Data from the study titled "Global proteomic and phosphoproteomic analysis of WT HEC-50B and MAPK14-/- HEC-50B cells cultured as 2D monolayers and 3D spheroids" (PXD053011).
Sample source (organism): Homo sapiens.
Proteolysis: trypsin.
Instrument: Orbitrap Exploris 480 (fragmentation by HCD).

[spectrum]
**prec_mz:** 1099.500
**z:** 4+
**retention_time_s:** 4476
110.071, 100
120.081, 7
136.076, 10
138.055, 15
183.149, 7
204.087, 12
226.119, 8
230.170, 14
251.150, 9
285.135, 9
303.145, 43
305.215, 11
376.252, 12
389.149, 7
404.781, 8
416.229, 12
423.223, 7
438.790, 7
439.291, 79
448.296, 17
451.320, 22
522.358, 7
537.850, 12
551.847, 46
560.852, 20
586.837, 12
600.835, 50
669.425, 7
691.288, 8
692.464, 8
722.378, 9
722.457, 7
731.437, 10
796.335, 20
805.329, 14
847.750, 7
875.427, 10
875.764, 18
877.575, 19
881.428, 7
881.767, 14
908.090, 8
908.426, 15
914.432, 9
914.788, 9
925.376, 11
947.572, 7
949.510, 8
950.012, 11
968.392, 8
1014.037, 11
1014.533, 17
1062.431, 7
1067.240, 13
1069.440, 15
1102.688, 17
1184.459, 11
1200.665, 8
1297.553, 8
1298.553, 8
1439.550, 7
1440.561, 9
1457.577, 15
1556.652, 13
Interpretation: (tmtpro)-AK(tmtpro)S(ph)PQPPVEEEDEHFDDTVVC(cam)LDTYNC(cam)DLHF (99%)
Formula: C176[13C]14H283N42[15N]4O67PS2; Matched intensity: 64%; Bonds covered: 13 of 30; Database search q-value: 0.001; Precursor neutral mass: 4393.971 Da; Order not fixed by the main ion series: S3-Q5, P6-V19, C27-D28, H30-F31
Fragment ions:
imm(H)	110.071
imm(F)	120.081
imm(Y)	136.076
internal-PQ	226.119
internal-LH	251.150
y2-H2O	285.135
y2	303.145
cleaved tag	305.215
b1	376.252
internal-C(cam)LD	389.149
b2²⁺	404.781
y3	416.229
internal-PPVE	423.223
b3-H3PO4²⁺	439.291
b5-H3PO4²⁺	551.847
b5²⁺	600.835
y5	691.288
y6	805.329
b3-H3PO4	877.575
b12-H3PO4²⁺	949.510
b12-H3PO4²⁺ iso1	950.012
y7	968.392
b13-H3PO4²⁺	1014.037
b13-H3PO4²⁺ iso1	1014.533
y8	1069.440
b5-H3PO4	1102.688
y9	1184.459
b5	1200.665
y10	1297.553
y10 iso1	1298.553
y11-NH3	1440.561
y11	1457.577
y12	1556.652